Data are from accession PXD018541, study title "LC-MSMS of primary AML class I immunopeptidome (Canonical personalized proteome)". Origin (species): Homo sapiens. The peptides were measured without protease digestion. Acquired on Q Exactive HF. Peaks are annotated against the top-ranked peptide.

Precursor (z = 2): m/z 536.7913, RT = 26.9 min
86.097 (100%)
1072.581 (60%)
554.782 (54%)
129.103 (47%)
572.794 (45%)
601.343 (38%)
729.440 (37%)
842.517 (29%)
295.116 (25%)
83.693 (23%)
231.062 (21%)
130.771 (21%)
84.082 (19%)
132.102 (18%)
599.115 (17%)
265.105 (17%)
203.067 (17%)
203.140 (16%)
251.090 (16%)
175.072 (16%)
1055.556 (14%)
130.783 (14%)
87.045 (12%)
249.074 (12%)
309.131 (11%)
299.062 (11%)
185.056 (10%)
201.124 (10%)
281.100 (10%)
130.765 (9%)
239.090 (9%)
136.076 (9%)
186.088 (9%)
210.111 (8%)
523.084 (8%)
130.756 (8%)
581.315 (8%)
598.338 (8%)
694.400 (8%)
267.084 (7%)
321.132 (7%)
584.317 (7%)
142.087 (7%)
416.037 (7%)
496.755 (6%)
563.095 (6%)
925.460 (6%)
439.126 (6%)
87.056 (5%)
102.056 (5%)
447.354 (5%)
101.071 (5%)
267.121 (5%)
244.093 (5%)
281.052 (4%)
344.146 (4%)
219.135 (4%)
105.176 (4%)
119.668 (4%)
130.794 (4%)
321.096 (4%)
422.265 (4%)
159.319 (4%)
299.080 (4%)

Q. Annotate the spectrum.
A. immonium L/I at 86.097, precursor at 1072.581, y5 at 601.343, y6 at 729.440, y7 at 842.517, b2 at 231.062, immonium K-NH3 at 84.082, y1 at 132.102, a2 at 203.067, y2 at 203.140, y5-NH3 at 584.317, immonium N at 87.056, immonium Q at 101.071, b3 at 344.146

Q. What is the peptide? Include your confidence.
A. DDLKRQNAL
ID confidence: firm, 98%

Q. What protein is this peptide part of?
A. Protein max (MAX, P61244), residues 86 to 94.